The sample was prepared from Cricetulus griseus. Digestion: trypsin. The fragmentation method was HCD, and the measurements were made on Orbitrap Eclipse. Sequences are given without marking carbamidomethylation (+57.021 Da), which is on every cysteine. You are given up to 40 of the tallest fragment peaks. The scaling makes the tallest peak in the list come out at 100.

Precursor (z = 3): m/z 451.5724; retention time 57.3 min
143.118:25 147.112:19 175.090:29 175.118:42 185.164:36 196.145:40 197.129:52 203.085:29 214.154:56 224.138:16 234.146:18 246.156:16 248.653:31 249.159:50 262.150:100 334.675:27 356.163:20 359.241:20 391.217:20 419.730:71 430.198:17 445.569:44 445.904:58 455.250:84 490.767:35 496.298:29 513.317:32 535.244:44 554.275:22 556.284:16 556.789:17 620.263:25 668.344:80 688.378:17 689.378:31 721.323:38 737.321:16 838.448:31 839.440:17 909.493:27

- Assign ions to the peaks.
    175.118 y1 +R
  246.156 y2 +A
  359.241 y3 +L
  496.298 y4 +H
  248.653 y4++
  668.344 y6 +GD
  334.675 y6++
  391.217 y7++ +L
  838.448 y8 +G
  419.730 y8++
  909.493 y9 +A
  455.250 y9++
  490.767 y10++ +A
  556.284 y11++ +M
  554.275 b11++
  224.138 b2-H2O
  356.163 b3-NH3
  214.154 a2
  445.569 prec-H2O+++
  445.904 prec-NH3+++
  175.090 int MA-CO
  203.085 int MA
  556.789 y11++ M+1

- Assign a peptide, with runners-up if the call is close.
  1. QIMAAGLGDHLAR [99%]

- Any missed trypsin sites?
  It has none.

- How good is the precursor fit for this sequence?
  The theoretical m/z is 451.5750, which gives an error of -5.7 ppm.